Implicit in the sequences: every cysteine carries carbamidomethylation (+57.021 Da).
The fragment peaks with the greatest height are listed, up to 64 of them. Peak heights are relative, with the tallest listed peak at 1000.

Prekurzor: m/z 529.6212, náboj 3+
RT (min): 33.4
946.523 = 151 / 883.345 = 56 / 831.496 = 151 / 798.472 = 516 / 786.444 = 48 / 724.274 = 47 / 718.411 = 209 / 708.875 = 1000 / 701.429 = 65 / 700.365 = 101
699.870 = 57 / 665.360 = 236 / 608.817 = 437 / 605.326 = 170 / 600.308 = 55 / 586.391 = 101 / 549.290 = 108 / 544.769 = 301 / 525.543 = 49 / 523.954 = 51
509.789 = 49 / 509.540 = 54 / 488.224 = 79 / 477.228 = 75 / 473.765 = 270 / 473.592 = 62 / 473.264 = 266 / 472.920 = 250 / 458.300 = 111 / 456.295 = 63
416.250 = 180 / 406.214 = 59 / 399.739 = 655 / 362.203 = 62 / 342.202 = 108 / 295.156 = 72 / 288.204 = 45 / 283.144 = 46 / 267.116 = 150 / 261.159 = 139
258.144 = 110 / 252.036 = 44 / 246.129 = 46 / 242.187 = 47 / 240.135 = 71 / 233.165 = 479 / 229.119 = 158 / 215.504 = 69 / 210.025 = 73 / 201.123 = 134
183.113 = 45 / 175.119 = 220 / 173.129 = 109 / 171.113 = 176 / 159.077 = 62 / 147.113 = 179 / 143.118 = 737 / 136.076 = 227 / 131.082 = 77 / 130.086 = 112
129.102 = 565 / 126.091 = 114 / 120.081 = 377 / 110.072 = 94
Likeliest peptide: GISLKLQEEERER (confident, 99%)
Mods: none; Chemical formula: C66H115N21O24; Error: -0.4 ppm; Explained intensity: 35%; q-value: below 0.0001; From protein: 40S ribosomal protein S17 (Esi_0035_0049, D7FYT5); Position in protein: 67-79; Organism: Ectocarpus siliculosus; Measured neutral mass: 1585.842 Da; Stretches of unproven order: G1-I2, Q7-E9, E10-E12
Identified fragments:
946.523 = 151 unassigned / 883.345 = 56 unassigned / 831.496 = 151 unassigned / 798.472 = 516 unassigned / 786.444 = 48 unassigned / 724.274 = 47 unassigned / 718.411 = 209 unassigned / 708.875 = 1000 y11(2+) / 701.429 = 65 unassigned / 700.365 = 101 y11-NH3(2+)
699.870 = 57 y11-H2O(2+) / 665.360 = 236 y10(2+) / 608.817 = 437 y9(2+) / 605.326 = 170 unassigned / 600.308 = 55 y9-NH3(2+) / 586.391 = 101 unassigned / 549.290 = 108 unassigned / 544.769 = 301 y8(2+) / 525.543 = 49 unassigned / 523.954 = 51 unassigned
509.789 = 49 unassigned / 509.540 = 54 unassigned / 488.224 = 79 y7(2+) / 477.228 = 75 unassigned / 473.765 = 270 unassigned / 473.592 = 62 unassigned / 473.264 = 266 unassigned / 472.920 = 250 y11(3+) / 458.300 = 111 unassigned / 456.295 = 63 unassigned
416.250 = 180 unassigned / 406.214 = 59 unassigned / 399.739 = 655 unassigned / 362.203 = 62 unassigned / 342.202 = 108 unassigned / 295.156 = 72 y4(2+) / 288.204 = 45 unassigned / 283.144 = 46 unassigned / 267.116 = 150 unassigned / 261.159 = 139 unassigned
258.144 = 110 b3 / 252.036 = 44 unassigned / 246.129 = 46 unassigned / 242.187 = 47 unassigned / 240.135 = 71 b3-H2O / 233.165 = 479 unassigned / 229.119 = 158 unassigned / 215.504 = 69 unassigned / 210.025 = 73 unassigned / 201.123 = 134 unassigned
183.113 = 45 unassigned / 175.119 = 220 y1 / 173.129 = 109 unassigned / 171.113 = 176 b2 / 159.077 = 62 unassigned / 147.113 = 179 unassigned / 143.118 = 737 a2 / 136.076 = 227 unassigned / 131.082 = 77 unassigned / 130.086 = 112 unassigned
129.102 = 565 unassigned / 126.091 = 114 unassigned / 120.081 = 377 unassigned / 110.072 = 94 unassigned
Probable second peptide in the scan: IDILKDSQK [z=2] - y1 147.113, b2 229.119, b3 342.202, y3 362.203, y4 477.228, y5 605.326, y6 718.411, y7 831.496, y8 946.523

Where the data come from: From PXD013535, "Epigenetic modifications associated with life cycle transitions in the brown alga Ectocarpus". The analysed material came from Ectocarpus siliculosus. The peptides result from digestion with trypsin. Run on Q Exactive HF-X, fragmented with HCD.